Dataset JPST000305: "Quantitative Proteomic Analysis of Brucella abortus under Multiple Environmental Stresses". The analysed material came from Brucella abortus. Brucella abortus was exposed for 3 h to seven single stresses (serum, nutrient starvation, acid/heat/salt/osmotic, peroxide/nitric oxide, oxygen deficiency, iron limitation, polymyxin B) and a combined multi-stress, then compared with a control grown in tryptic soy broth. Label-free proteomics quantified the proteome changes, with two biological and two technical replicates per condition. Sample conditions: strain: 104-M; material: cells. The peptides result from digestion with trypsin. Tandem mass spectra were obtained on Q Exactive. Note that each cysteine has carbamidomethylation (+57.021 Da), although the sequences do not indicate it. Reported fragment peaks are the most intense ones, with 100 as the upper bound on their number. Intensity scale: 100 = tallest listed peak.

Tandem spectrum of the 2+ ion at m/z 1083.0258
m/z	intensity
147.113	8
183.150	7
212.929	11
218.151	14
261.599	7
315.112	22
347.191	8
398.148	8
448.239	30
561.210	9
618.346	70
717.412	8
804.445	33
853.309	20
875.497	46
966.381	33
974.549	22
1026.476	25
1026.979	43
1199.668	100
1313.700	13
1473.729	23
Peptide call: IPGCTYCNPQVASVGLTEAK (secure, 99%)
Modifications: only the fixed ones | Molecular formula: C92H149N25O31S2 | Precursor mass error: +3.6 ppm | Intensity explained: 90% | Cleavages seen: 13 of 19 | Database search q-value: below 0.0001 | Source protein: Dihydrolipoyl dehydrogenase (lpdA-1, Q57D13) | Protein positions: 368-387 | Observed mass: 2164.037 Da | Stretches of unproven order: P2-Y6, P9-Q10, G15-L16
Fragment assignments:
| m/z | ion |
|---|---|
| 147.113 | y1 |
| 183.150 | a2 |
| 218.151 | y2 |
| 315.112 | int(PGC) |
| 347.191 | y3 |
| 448.239 | y4 |
| 618.346 | y6 |
| 717.412 | y7 |
| 804.445 | y8 |
| 875.497 | y9 |
| 966.381 | b8 |
| 974.549 | y10 |
| 1026.476 | y19++ |
| 1026.979 | y19++ 13C |
| 1199.668 | y12 |
| 1313.700 | y13 |
| 1473.729 | y14 |